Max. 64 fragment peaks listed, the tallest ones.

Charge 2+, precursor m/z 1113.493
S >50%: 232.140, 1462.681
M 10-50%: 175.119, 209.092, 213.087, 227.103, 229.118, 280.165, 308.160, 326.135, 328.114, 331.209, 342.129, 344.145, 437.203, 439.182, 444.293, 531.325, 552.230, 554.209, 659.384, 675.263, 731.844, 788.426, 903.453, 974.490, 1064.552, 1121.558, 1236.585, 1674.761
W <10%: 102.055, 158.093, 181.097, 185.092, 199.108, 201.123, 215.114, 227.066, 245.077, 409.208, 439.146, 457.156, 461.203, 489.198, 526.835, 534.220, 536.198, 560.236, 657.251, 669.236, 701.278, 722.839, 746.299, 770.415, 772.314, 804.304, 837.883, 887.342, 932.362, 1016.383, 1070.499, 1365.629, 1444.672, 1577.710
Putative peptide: (-17.03)-QPVEDPDPEDFADEQSLVGR, probability 99%
PTMs: cyclisation to pyroglutamate on the N-terminus
Chemical formula: C95H140N24O38
Calculated monoisotopic mass: 2224.9760 Da
Explained intensity: 93%
Protein match: Vacuolar protein sorting-associated protein 35 (VPS35, Q96QK1)
Residues the ladder does not order: Q1-P2
Matched peaks: 175.119 y1+; 232.140 y2+; 331.209 y3+; 444.293 y4+; 531.325 y5+; 659.384 y6+; 788.426 y7+; 903.453 y8+; 974.490 y9+; 1121.558 y10+; 1236.585 y11+; 1365.629 y12+; 1462.681 y13+; 731.844 y13++; 1577.710 y14+; 1674.761 y15+; 837.883 y15++; 209.092 b2+; 308.160 b3+; 437.203 b4+; 552.230 b5+; 158.093 y1-NH3+; 215.114 y2-NH3+; 770.415 y7-H2O+; 1444.672 y13-H2O+; 722.839 y13-H2O++; 534.220 b5-H2O+; 746.299 b7-H2O+; 181.097 a2+; 280.165 a3+; 409.208 a4+; 185.092 int DP-CO; 199.108 int PE-CO; 201.123 int SL; 213.087 int DP; 227.066 int ED-H2O; 227.103 int PE; 229.118 int VE; 245.077 int ED; 326.135 int VED-H2O; 328.114 int DPD; 342.129 int EDP; 344.145 int VED; 439.182 int PDPE; 457.156 int EDPD; 489.198 int PEDF; 554.209 int PDPED; 560.236 int PEDFA; 675.263 int PEDFAD; 701.278 int PDPEDF; 102.055 imm E

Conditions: Sample: Homo sapiens. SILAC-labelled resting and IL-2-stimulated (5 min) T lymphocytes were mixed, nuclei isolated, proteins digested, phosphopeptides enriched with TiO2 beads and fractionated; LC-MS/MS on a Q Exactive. Fragmentation by HCD.